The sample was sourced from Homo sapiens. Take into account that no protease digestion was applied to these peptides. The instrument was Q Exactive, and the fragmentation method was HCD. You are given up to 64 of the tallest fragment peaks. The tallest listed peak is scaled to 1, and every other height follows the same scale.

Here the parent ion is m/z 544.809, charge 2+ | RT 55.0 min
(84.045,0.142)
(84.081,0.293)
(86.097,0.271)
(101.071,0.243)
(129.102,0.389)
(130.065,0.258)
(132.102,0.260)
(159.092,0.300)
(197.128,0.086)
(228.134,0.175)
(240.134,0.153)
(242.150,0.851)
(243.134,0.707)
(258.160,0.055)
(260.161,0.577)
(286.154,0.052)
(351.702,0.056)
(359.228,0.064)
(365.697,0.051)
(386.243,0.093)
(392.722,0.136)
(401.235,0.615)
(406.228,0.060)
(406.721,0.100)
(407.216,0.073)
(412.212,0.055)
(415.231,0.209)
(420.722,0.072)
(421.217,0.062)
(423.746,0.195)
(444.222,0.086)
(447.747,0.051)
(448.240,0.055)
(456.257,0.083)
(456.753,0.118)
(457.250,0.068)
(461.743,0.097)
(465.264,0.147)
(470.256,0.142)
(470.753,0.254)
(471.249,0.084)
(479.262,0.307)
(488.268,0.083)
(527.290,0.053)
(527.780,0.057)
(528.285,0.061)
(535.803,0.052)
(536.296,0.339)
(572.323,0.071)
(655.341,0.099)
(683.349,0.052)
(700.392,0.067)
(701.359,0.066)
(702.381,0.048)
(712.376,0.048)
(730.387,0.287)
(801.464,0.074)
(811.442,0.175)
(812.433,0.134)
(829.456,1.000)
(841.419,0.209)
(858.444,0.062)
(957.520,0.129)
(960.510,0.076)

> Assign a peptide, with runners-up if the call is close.
1. KEKGTWVQL [99%]

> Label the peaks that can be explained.
132.10: y1, 260.16: y2, 359.23: y3, 960.51: y8, 386.24: b3, 730.39: b6, 365.70: b6++, 829.46: b7, 415.23: b7++, 957.52: b8, 479.26: b8++, 242.15: y2-H2O, 243.13: y2-NH3, 528.29: y4-NH3, 240.13: b2-H2O, 712.38: b6-H2O, 811.44: b7-H2O, 812.43: b7-NH3, 406.23: b7-H2O++, 406.72: b7-NH3++, 470.26: b8-H2O++, 470.75: b8-NH3++, 801.46: a7, 535.80: precursor-H2O++, 536.30: precursor-NH3++, 228.13: VQ internal, 258.16: WV-CO internal, 286.15: WV internal, 444.22: GTWV internal, 84.05: imm E-H2O, 84.08: imm K-NH3, 86.10: imm L/I, 101.07: imm Q, 159.09: imm W

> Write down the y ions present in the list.
y1, y2, y3 and y8.

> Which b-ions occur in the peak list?
b3, b6, b7 and b8.